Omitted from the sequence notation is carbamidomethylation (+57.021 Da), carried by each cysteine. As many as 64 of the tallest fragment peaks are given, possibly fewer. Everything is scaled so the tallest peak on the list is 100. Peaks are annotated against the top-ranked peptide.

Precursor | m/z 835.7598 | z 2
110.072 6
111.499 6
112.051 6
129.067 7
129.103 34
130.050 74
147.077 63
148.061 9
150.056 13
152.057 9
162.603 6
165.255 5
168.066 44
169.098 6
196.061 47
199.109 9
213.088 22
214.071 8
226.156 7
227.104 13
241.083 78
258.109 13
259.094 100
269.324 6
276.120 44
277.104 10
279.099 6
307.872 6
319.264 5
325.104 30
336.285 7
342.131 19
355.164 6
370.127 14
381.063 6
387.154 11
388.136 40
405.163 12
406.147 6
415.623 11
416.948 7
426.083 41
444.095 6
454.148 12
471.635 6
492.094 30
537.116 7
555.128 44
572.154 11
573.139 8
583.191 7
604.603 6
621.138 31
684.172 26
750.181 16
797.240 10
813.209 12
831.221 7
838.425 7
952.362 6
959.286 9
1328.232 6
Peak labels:
b3 +EDT[Phospho]: 426.083
b4 +E: 555.128
y1-H2O: 129.103
b4-H2O: 537.116
Best candidate: EDT[Phospho]ES[Phospho]DGWDEEAK (confidence 0.60)

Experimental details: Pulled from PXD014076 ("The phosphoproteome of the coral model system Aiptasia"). Species of origin: Exaiptasia diaphana. Sample conditions: material: whole anemones; extract: TiO2 phosphopeptide enrichment after high pH fractionation. Enzyme: trypsin. Processing: isotope clusters collapsed and converted to charge 1; other peaks left as measured.